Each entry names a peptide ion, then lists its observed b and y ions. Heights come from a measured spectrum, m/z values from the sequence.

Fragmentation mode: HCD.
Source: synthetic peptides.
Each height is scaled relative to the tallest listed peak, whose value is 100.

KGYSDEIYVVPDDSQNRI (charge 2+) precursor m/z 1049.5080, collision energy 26
1547.770/2 "y(13)"
1481.679/2 "b(13)"
1418.727/3 "y(12)"
1366.652/3 "b(12)"
1305.643/19 "y(11)"
1154.573/52 "b(10)"
1142.580/18 "y(10)"
1055.504/34 "b(9)"
1043.512/43 "y(9)"
985.461/3 "y(17)^2+"
983.961/5 "b(17)^2+"
956.436/17 "b(8)"
944.443/100 "y(8)"
847.390/2 "y(7)"
793.373/26 "b(7)"
732.363/17 "y(6)"
680.289/11 "b(6)"
617.337/21 "y(5)"
551.246/13 "b(5)"
436.219/2 "b(4)"
349.187/3 "b(3)"

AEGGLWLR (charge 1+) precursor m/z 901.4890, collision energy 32
701.409/56 "y(6)"
614.293/18 "b(6)"
428.214/14 "b(5)"
315.130/8 "b(4)"
288.203/10 "y(2)"
175.119/100 "y(1)"

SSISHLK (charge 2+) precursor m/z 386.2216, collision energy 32
684.404/24 "y(6)"
625.330/1 "b(6)"
597.372/54 "y(5)"
512.246/2 "b(5)"
484.288/100 "y(4)"
397.256/24 "y(3)"
342.706/8 "y(6)^2+"
299.190/9 "y(5)^2+"
288.155/1 "b(3)"
260.197/25 "y(2)"
242.648/1 "y(4)^2+"
175.071/32 "b(2)"
147.113/20 "y(1)"

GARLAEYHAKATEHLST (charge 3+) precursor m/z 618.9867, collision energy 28
957.500/12 "y(9)"
898.453/13 "b(8)"
886.463/18 "y(8)"
824.931/16 "b(15)^2+"
768.389/100 "b(14)^2+"
761.394/68 "b(7)"
758.368/12 "y(7)"
699.860/17 "b(13)^2+"
629.315/14 "y(11)^2+"
598.331/58 "b(6)"
584.815/14 "b(11)^2+"
549.296/11 "b(10)^2+"
485.249/34 "b(9)^2+"
449.730/72 "b(8)^2+"
207.098/14 "y(2)"
129.066/6 "b(2)"
120.066/25 "y(1)"

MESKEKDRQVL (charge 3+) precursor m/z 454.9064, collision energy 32
1015.589/4 "y(8)"
887.495/45 "y(7)"
758.452/32 "y(6)"
630.357/32 "y(5)"
616.336/100 "y(10)^2+"
566.774/7 "b(9)^2+"
551.814/100 "y(9)^2+"
515.330/17 "y(4)"
508.298/19 "y(8)^2+"
444.251/2 "y(7)^2+"
261.090/14 "b(2)"
231.170/3 "y(2)"
132.102/16 "y(1)"

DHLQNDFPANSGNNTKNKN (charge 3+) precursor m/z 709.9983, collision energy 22
1258.613/6 "y(12)"
1161.561/5 "y(11)"
1090.524/9 "y(10)"
1038.464/10 "b(9)"
998.467/23 "b(18)^2+"
976.481/7 "y(9)"
938.451/100 "y(17)^2+"
934.420/14 "b(17)^2+"
889.449/14 "y(8)"
881.909/67 "y(16)^2+"
877.398/7 "b(16)^2+"
870.374/61 "b(7)"
832.427/5 "y(7)"
817.880/32 "y(15)^2+"
813.351/6 "b(15)^2+"
760.858/15 "y(14)^2+"
723.306/37 "b(6)"
718.384/5 "y(6)"
705.805/5 "b(13)^2+"
703.345/50 "y(13)^2+"
629.810/61 "y(12)^2+"
620.273/14 "b(11)^2+"
608.279/11 "b(5)"
604.341/5 "y(5)"
576.757/6 "b(10)^2+"
545.765/17 "y(10)^2+"
503.294/6 "y(4)"
494.236/18 "b(4)"
488.744/9 "y(9)^2+"
484.217/8 "b(8)^2+"
445.228/5 "y(8)^2+"
435.691/5 "b(7)^2+"
416.717/4 "y(7)^2+"
375.199/11 "y(3)"
366.177/44 "b(3)"
362.156/7 "b(6)^2+"
261.156/6 "y(2)"
253.093/82 "b(2)"
133.061/20 "y(1)"

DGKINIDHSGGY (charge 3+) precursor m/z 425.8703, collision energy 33
756.389/13 "b(7)"
641.362/4 "b(6)"
635.242/9 "y(6)"
547.765/8 "b(11)^2+"
528.278/11 "b(5)"
520.215/4 "y(5)"
519.254/4 "b(10)^2+"
490.743/5 "b(9)^2+"
488.230/31 "y(9)^2+"
447.227/11 "b(8)^2+"
414.235/14 "b(4)"
301.151/12 "b(3)"
296.124/3 "y(3)"
239.103/10 "y(2)"
182.081/100 "y(1)"
173.056/3 "b(2)"

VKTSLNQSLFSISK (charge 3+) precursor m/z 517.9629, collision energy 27
1324.711/1 "y(12)"
1136.631/1 "y(10)"
1118.620/1 "b(10)"
1023.547/2 "y(9)"
971.552/2 "b(9)"
909.504/8 "y(8)"
858.468/8 "b(8)"
781.445/50 "y(7)"
771.436/6 "b(7)"
726.906/9 "y(13)^2+"
694.413/48 "y(6)"
662.859/1 "y(12)^2+"
643.377/11 "b(6)"
603.330/1 "b(11)^2+"
581.329/100 "y(5)"
568.819/1 "y(10)^2+"
559.814/1 "b(10)^2+"
529.334/10 "b(5)"
455.256/7 "y(8)^2+"
434.261/35 "y(4)"
429.738/8 "b(8)^2+"
416.250/3 "b(4)"
391.226/1 "y(7)^2+"
386.222/10 "b(7)^2+"
347.710/5 "y(6)^2+"
347.229/9 "y(3)"
329.218/3 "b(3)"
322.192/10 "b(6)^2+"
291.168/7 "y(5)^2+"
234.145/23 "y(2)"
228.171/14 "b(2)"
217.634/1 "y(4)^2+"
147.113/6 "y(1)"

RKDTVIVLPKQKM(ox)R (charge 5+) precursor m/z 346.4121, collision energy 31
803.456/4 "y(6)"
713.430/36 "b(6)"
706.403/11 "y(5)"
600.346/39 "b(5)"
578.308/33 "y(4)"
508.308/3 "y(8)^2+"
501.278/8 "b(4)"
458.773/8 "y(7)^2+"
450.249/13 "y(3)"
406.753/4 "b(7)^2+"
402.231/100 "y(6)^2+"
400.230/11 "b(3)"
384.248/5 "b(10)^3+"
357.219/17 "b(6)^2+"
353.705/17 "y(5)^2+"
322.154/6 "y(2)"
300.677/6 "b(5)^2+"
285.203/3 "b(2)"
268.490/5 "y(6)^3+"
251.143/5 "b(4)^2+"
200.619/2 "b(3)^2+"
175.119/30 "y(1)"

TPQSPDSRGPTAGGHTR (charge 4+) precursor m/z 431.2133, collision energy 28
926.433/1 "b(9)"
853.427/1 "y(9)"
762.369/3 "y(15)^2+"
699.353/8 "y(7)"
698.340/14 "y(14)^2+"
654.824/30 "y(13)^2+"
626.278/9 "b(6)"
606.297/17 "y(12)^2+"
598.306/11 "y(6)"
562.770/3 "b(11)^2+"
548.784/22 "y(11)^2+"
540.933/8 "y(16)^3+"
527.268/23 "y(5)"
512.246/3 "b(10)^2+"
508.582/1 "y(15)^3+"
470.247/7 "y(4)"
465.896/20 "y(14)^3+"
463.720/2 "b(9)^2+"
436.885/38 "y(13)^3+"
435.209/1 "b(8)^2+"
427.217/4 "y(9)^2+"
414.198/6 "b(4)"
413.226/5 "y(3)"
404.534/1 "y(12)^3+"
398.707/1 "y(8)^2+"
366.192/100 "y(11)^3+"
350.180/1 "y(7)^2+"
327.166/2 "b(3)"
299.656/6 "y(6)^2+"
276.167/7 "y(2)"
264.138/12 "y(5)^2+"
235.627/5 "y(4)^2+"
207.116/8 "y(3)^2+"
200.107/1 "y(6)^3+"
199.108/7 "b(2)"
175.119/2 "y(1)"

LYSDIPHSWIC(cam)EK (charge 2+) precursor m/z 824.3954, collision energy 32
1372.635/38 "b(11)"
1371.636/6 "y(11)"
1212.605/6 "b(10)"
1169.577/7 "y(9)"
1099.521/4 "b(9)"
1056.493/100 "y(8)"
959.440/17 "y(7)"
913.441/4 "b(8)"
822.381/42 "y(6)"
735.349/18 "y(5)"
686.821/16 "b(11)^2+"
686.322/5 "y(11)^2+"
592.298/8 "b(5)"
585.292/3 "y(9)^2+"
550.264/16 "b(9)^2+"
549.270/22 "y(4)"
528.750/19 "y(8)^2+"
480.224/45 "y(7)^2+"
479.214/73 "b(4)"
436.186/42 "y(3)"
364.187/15 "b(3)"
277.155/79 "b(2)"
276.155/10 "y(2)"
147.113/15 "y(1)"